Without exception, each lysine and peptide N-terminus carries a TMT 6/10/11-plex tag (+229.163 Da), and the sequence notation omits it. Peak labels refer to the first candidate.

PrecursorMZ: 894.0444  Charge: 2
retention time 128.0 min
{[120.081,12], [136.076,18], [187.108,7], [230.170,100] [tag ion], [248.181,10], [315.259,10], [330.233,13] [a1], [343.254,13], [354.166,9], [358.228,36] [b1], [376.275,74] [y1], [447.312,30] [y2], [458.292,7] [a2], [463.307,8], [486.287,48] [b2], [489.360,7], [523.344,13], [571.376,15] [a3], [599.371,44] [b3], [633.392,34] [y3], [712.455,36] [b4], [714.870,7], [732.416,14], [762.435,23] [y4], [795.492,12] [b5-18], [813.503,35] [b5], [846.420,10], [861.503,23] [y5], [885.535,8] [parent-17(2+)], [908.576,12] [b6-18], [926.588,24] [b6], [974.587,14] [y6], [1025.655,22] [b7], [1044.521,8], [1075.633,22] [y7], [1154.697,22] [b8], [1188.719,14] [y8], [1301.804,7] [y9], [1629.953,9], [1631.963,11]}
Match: QQLLTLVEWAK
Confidence in the match: very strong, 99%
Calculated mass: 1786.0759 Da; Precursor mass error: -0.9 ppm; Explained intensity: 80%; Bond coverage: 10 of 10; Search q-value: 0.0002; Protein match: Transcription factor HNF-4 homolog (Hnf4, P49866); Protein positions: 281-291; Organism: Drosophila melanogaster; Precursor neutral mass: 1786.074 Da; Order not shown by the fragments: none

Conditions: Material from Drosophila melanogaster was analysed. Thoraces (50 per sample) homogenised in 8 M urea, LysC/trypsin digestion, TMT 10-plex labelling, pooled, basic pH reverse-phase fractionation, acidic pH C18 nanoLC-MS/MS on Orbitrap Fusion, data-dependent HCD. Experimental condition: run type: fraction series; strain: w1118; material: thorax (skeletal muscle), male; mixed conditions: age 1 week and 8 weeks; fraction: 14. The digestion used trypsin. Run on Orbitrap Fusion, fragmented with HCD.